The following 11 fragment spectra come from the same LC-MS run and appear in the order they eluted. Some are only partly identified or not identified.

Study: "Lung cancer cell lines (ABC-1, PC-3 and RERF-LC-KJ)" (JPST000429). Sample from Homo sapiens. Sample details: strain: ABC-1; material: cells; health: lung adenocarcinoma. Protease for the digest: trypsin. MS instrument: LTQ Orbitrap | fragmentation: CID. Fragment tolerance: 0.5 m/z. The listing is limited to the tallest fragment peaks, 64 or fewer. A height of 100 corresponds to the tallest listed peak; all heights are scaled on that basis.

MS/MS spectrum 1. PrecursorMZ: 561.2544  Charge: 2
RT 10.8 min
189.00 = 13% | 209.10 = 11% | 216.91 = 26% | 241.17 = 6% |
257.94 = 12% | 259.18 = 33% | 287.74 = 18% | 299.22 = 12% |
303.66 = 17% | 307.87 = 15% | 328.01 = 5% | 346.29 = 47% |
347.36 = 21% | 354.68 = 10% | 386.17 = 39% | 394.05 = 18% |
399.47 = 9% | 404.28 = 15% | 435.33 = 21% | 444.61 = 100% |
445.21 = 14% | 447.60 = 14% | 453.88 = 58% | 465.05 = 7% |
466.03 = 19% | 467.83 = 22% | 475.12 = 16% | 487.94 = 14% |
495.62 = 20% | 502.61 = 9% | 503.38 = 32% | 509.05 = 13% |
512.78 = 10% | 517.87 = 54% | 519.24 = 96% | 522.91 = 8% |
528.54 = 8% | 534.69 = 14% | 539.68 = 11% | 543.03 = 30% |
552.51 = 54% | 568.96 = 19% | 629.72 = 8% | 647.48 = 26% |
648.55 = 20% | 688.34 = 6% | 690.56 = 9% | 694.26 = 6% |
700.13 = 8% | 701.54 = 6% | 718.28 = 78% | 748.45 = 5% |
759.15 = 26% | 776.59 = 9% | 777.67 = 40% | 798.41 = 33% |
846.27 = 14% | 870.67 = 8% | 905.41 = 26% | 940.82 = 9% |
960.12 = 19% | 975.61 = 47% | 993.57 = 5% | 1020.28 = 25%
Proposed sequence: SEEEKDQEK
Confidence in the match: 0.99
Identified fragments:
a2: 189.00
b2: 216.91
b3-H2O: 328.01
b3: 346.29
y3: 404.28
b4: 475.12
y8++: 517.87
y4: 519.24
precursor-H2O++: 552.51
y5: 647.48
b6: 718.28
y6: 776.59
b7: 846.27
y7: 905.41
b8: 975.61

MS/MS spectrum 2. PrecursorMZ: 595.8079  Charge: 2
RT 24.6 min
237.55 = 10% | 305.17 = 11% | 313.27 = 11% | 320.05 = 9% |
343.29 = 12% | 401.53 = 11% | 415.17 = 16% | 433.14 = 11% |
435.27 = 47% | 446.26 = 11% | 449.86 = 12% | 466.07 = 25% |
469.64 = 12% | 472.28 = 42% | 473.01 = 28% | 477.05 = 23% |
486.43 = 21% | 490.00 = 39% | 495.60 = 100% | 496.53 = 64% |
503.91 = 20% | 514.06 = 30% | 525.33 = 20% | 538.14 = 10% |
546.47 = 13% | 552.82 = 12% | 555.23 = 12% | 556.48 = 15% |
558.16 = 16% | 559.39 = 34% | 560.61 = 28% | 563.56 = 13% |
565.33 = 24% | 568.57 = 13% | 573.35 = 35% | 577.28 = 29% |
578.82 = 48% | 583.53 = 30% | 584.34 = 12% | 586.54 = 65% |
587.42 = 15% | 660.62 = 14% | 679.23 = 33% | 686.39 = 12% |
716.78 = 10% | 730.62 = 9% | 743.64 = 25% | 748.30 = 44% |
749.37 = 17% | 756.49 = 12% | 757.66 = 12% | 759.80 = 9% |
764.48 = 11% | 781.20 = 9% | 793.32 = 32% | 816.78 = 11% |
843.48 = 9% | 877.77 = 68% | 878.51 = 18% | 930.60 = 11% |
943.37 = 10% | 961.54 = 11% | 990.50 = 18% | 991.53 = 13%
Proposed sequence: SLIEANQSNSK
Confidence in the match: 0.99
Identified fragments:
a4: 415.17
y4: 435.27
y9++: 495.60
b5: 514.06
precursor-H2O++: 586.54
y7: 748.30
y7 isotope: 749.37
b7: 756.49
b8: 843.48
y9: 990.50
y9 isotope: 991.53

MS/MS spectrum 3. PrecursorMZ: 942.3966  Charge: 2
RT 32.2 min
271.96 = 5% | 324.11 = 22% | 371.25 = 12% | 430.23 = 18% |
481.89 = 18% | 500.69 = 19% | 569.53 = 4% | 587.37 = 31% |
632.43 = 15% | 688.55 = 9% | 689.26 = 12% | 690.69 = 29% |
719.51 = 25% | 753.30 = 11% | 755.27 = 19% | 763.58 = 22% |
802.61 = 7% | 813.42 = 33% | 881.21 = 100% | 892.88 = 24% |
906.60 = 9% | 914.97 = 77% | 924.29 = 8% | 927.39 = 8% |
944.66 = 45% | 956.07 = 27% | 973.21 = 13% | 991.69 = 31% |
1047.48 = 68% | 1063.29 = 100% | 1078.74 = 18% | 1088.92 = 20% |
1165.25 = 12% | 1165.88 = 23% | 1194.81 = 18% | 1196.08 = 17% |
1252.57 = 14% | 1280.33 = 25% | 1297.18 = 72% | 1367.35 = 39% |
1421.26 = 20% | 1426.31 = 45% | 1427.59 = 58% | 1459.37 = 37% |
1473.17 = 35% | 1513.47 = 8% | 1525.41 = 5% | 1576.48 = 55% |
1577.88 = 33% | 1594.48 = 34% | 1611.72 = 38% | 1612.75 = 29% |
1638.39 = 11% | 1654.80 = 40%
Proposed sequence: NEDVC[+71.0371]SC[+71.0371]STDTSEVPR
Confidence in the match: 0.90
Identified fragments:
y2: 271.96
y3: 371.25
a4: 430.23
y5-H2O: 569.53
y5: 587.37
b5: 632.43
y6: 688.55
b6: 719.51
y13++: 763.58
y9: 991.69
y11: 1252.57
y12: 1426.31
b13: 1513.47
y13: 1525.41

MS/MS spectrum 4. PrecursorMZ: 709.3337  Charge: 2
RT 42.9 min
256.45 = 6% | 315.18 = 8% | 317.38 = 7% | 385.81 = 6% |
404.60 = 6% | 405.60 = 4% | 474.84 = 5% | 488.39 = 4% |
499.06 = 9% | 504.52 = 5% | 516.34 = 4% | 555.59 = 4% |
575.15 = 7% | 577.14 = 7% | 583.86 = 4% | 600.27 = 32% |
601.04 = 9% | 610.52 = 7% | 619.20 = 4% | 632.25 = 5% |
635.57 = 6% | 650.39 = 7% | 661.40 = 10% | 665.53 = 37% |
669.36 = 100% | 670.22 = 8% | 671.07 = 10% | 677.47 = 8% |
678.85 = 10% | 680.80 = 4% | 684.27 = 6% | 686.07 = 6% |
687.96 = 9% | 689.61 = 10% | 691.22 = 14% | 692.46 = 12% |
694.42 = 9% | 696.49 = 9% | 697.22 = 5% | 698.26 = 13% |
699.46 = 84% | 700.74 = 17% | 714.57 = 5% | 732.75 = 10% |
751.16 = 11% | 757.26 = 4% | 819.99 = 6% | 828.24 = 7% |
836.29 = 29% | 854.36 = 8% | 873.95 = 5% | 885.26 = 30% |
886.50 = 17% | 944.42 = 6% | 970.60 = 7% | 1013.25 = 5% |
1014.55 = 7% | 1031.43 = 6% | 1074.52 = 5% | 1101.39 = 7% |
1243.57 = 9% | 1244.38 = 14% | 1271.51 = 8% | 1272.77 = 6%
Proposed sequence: no peptide assigned

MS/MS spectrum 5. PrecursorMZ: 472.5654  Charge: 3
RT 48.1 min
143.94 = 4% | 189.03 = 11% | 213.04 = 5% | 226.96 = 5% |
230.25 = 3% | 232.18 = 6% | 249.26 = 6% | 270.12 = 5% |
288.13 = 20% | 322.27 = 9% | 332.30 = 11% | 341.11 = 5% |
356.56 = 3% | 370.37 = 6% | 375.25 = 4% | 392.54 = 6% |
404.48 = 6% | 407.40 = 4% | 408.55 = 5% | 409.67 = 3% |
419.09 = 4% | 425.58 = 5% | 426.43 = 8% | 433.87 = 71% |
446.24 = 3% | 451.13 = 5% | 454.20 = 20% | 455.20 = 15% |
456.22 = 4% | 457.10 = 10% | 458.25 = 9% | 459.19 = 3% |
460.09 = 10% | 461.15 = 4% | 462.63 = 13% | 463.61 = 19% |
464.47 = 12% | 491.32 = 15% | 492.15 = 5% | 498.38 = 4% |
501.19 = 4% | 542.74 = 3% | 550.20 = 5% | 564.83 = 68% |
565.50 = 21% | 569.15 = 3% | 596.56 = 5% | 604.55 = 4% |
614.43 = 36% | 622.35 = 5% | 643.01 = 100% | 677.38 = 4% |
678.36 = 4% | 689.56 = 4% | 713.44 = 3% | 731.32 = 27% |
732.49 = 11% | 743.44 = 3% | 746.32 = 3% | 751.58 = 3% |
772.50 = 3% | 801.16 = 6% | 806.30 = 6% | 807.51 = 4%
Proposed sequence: MC[+71.0371]ESYSRSLLR
Confidence in the match: 0.85
Identified fragments:
y2 or b2-H2O: 288.13
y8++: 491.32
b9++: 564.83
y10++: 643.01
y6: 731.32
y6 isotope: 732.49

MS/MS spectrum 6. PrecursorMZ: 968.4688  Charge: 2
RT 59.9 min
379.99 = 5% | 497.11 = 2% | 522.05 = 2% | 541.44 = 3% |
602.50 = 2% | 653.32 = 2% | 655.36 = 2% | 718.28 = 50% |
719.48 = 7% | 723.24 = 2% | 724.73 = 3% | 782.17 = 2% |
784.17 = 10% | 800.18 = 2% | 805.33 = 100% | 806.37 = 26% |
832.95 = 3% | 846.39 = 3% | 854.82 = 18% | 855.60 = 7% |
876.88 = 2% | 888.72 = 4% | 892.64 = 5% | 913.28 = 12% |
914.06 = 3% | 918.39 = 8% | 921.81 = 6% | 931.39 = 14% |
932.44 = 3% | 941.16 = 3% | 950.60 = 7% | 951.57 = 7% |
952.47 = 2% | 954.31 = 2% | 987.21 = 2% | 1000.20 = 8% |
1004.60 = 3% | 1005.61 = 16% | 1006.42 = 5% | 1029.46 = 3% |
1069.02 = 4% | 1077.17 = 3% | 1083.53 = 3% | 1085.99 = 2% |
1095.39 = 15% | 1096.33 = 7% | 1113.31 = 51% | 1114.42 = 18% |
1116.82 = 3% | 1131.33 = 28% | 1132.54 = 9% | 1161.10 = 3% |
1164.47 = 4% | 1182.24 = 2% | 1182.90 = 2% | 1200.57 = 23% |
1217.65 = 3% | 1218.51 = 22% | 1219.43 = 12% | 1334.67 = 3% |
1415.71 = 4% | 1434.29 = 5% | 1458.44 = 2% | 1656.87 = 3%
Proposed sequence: SSAASVVSEISLSPDTDDR
Confidence in the match: 0.90
Identified fragments:
y6: 718.28
y6 isotope: 719.48
y7: 805.33
y7 isotope: 806.37
b10-H2O: 913.28
y8: 918.39
b10: 931.39
b10 isotope: 932.44
y9: 1005.61
y9 isotope: 1006.42
b12-H2O: 1113.31
b12-H2O isotope: 1114.42
b12: 1131.33
b13-H2O: 1200.57
b13: 1218.51
b13 isotope: 1219.43
y12: 1334.67
y13-H2O: 1415.71

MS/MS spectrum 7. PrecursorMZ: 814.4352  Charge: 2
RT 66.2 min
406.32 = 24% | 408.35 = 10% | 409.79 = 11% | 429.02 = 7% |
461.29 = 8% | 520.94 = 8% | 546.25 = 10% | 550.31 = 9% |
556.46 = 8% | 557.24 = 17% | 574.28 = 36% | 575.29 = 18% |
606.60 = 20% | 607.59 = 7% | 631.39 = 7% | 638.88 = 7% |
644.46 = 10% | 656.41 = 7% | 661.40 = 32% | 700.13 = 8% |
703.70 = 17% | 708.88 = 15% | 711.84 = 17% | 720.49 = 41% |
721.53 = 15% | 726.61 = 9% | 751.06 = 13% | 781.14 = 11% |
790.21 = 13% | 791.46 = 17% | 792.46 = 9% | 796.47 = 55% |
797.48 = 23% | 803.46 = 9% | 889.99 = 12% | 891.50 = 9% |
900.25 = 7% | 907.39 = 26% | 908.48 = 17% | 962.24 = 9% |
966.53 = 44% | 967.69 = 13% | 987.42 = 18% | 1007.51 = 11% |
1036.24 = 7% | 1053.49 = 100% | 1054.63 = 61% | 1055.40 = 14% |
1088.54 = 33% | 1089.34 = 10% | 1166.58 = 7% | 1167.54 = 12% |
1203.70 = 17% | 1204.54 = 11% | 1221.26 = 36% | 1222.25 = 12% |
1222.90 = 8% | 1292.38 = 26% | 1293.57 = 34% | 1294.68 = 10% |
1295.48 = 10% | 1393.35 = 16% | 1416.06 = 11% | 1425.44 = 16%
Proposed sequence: GFQQISFVNSIATSK isolated at M+1
Confidence in the match: 0.90
Identified fragments:
y4: 406.32
b4: 461.29
a5: 546.25
b5-H2O: 556.46
b5-NH3: 557.24
b5: 574.28
b5 isotope: 575.29
y12-H2O++: 638.88
b6-NH3: 644.46
b6: 661.40
y13++: 711.84
y7: 720.49
y7 isotope: 721.53
b7-NH3: 791.46
b7-NH3 isotope: 792.46
b8: 907.39
b8 isotope: 908.48
y9: 966.53
y9 isotope: 967.69
y10: 1053.49
y10 isotope: 1054.63
y11: 1166.58
b11-H2O: 1203.70

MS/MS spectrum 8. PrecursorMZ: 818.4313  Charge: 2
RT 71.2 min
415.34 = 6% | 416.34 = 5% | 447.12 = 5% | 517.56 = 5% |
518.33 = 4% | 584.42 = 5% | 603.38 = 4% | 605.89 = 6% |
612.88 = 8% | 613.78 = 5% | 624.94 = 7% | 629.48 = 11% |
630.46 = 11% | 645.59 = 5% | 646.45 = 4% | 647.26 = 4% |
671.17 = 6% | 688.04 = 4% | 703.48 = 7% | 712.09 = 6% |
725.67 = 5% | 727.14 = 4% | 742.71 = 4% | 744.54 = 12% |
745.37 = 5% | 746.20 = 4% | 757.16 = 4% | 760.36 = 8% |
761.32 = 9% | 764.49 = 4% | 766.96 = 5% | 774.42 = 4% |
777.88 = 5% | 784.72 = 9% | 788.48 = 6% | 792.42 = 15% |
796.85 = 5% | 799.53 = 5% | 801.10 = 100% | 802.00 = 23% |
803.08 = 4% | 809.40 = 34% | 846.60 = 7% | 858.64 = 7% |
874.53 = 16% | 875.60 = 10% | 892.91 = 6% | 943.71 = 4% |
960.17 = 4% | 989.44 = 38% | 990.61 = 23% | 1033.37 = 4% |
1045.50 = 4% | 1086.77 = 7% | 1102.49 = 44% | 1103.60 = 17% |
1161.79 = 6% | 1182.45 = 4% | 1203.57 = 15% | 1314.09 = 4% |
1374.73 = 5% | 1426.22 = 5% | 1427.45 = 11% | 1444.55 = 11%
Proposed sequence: GLQNHPMVLPIC[+71.0371]SR
Confidence in the match: 0.55
Identified fragments:
b6-H2O or y5-NH3: 629.48
b7-H2O: 760.36
b7-NH3: 761.32
precursor-H2O++: 809.40
y7: 858.64
y8: 989.44
y9: 1086.77
b12: 1374.73

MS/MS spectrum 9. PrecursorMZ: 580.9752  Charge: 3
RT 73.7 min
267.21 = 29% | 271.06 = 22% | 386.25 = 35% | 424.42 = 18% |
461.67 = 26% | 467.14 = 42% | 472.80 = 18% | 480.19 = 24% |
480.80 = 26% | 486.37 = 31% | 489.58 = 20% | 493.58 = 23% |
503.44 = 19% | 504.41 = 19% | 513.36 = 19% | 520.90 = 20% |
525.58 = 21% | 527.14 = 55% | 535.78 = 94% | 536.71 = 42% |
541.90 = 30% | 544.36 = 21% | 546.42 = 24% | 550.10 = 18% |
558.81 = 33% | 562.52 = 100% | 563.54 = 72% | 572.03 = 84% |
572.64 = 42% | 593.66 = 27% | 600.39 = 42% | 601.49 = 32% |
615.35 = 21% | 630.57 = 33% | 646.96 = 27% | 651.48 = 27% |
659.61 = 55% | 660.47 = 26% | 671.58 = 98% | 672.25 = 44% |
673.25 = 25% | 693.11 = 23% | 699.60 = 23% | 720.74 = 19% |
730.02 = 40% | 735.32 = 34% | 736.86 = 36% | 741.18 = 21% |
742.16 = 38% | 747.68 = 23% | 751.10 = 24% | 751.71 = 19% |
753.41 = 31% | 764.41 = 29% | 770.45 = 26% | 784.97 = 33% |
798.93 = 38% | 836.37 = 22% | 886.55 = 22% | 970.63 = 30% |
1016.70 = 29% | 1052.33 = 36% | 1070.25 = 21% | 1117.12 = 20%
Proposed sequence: WTPVGMADLVAPEQVK
Confidence in the match: 0.90
Identified fragments:
b9++: 486.37
y4: 503.44
a5: 513.36
b10++ or y10++: 535.78
b11-H2O++: 562.52
y5: 600.39
y6: 671.58
b6: 672.25
b6 isotope: 673.25
y7: 770.45

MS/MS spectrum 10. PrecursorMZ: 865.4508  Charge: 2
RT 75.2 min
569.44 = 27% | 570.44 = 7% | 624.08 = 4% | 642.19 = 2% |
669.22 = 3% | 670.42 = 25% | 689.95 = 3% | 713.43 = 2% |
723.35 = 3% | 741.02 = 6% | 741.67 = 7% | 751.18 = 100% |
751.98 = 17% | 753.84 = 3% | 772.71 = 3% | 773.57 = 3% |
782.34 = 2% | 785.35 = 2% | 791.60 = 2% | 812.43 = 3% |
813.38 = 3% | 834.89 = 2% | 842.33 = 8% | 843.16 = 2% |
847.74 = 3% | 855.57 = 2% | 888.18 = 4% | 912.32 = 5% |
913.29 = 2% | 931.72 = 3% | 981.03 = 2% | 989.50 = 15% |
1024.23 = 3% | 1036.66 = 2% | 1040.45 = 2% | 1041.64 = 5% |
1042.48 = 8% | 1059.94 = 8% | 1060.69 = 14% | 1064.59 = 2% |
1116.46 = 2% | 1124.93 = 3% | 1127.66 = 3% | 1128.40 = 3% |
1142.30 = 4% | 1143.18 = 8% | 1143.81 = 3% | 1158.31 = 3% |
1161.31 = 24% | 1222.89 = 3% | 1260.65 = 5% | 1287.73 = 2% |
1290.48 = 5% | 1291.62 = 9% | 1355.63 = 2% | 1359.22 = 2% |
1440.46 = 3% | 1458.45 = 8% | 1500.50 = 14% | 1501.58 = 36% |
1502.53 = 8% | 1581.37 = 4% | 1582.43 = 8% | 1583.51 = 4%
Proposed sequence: LAWVGDVFTATPAEPR
Confidence in the match: 0.90
Identified fragments:
y5: 569.44
y5 isotope: 570.44
y6: 670.42
a7: 713.43
y8: 842.33
y8 isotope: 843.16
y9 or b9: 989.50
b10-H2O: 1042.48
b10: 1060.69
b11: 1161.31
y12: 1260.65

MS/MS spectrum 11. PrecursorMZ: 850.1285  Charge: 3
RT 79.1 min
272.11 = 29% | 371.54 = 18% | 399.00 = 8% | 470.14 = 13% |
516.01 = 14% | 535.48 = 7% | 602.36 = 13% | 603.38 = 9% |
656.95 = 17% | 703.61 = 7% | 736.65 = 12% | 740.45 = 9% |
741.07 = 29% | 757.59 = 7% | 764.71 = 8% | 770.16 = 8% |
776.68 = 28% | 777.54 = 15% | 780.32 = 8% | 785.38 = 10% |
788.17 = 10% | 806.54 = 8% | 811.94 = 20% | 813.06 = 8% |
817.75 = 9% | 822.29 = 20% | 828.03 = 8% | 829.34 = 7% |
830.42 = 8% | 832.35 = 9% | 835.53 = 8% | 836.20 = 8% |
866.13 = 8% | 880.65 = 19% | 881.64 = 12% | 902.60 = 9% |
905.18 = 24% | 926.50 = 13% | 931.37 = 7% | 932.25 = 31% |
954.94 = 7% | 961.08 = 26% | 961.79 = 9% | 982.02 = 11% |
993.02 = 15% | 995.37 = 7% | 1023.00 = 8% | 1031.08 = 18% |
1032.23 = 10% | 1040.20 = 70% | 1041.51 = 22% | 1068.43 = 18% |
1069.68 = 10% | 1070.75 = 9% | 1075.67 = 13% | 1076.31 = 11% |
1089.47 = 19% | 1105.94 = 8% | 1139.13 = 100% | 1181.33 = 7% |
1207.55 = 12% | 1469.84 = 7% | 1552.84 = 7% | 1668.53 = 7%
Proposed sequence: AAEVVASAMRPGPESPSTRRLLPR
Confidence in the match: 0.80
Identified fragments:
y2 or b3: 272.11
b5: 470.14
b9: 830.42
y17++: 961.08
y18-H2O++: 995.37
y19-H2O++: 1031.08
y19++: 1040.20
y20++: 1089.47
y21++ or b22++: 1139.13